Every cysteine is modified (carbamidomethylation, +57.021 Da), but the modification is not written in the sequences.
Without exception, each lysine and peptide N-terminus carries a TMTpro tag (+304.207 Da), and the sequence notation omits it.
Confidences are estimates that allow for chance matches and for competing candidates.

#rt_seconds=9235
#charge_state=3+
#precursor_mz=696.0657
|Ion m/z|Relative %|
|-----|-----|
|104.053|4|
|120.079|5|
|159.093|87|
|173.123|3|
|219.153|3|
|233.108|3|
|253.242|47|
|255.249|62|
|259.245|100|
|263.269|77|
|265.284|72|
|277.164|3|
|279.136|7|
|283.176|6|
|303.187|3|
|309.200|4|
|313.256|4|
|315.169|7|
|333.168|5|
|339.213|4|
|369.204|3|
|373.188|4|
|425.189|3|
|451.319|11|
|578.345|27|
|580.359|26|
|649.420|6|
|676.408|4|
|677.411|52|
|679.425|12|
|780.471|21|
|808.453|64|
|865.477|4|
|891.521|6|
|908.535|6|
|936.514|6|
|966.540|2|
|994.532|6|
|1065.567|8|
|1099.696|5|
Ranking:
1. TTAVMWALQTVEK	99%
Modifications: only the fixed ones; Elemental formula: C82[13C]14H158N18[15N]4O26S; Calculated mass: 2085.1789 Da; Precursor error: -1.8 ppm; Order not fixed by the main ion series: T1-A3
Annotation: 451.319: y1, 580.359: y2, 679.425: y3, 780.471: y4, 908.535: y5, 578.345: b3, 677.411: b4, 808.453: b5, 994.532: b6, 1065.567: b7, 649.420: a4, 966.540: a6, 104.053: M immonium, 159.093: W immonium

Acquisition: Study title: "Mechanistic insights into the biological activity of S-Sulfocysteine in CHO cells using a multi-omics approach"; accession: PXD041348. Sample origin: Cricetulus griseus. The sample: run type: fraction series; strain: CHO-K1 GS; material: cells; extract: tryptic peptides, high pH reversed-phase fraction; fraction: fraction 4. The peptides come from proteins digested with trypsin. The measurements were made on timsTOF Pro.